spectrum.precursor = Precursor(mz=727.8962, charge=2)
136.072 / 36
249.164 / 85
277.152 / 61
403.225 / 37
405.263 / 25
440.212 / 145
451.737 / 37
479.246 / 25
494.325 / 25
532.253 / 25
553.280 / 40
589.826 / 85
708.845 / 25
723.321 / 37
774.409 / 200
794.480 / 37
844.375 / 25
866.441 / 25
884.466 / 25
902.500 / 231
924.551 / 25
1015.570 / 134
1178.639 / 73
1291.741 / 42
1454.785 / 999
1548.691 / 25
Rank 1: YLYIKLEEEVR, near certain
Molecular formula: C68H107N15O20 | Monoisotopic mass: 1453.7817 Da | Precursor error: -2.6 ppm | Matched intensity: 85% | Cleavages seen: 7 of 10 | Species: Mus musculus | Stretches of unproven order: E9-R11
Fragment ions:
a2	249.164
b2	277.152
y3	403.225
b3	440.212
y9^2+	589.826
y6	774.409
b6	794.480
y7-H2O	884.466
y7	902.500
y8	1015.570
y9	1178.639
y10	1291.741
prec	1454.785

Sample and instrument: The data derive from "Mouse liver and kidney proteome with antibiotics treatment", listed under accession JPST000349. This sample is of Mus musculus origin. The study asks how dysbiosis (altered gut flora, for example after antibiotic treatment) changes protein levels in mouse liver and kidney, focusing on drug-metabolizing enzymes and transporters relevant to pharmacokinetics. Experimental condition: material: liver. Proteins were proteolysed with trypsin. Mass spectrometer used: TripleTOF 5600.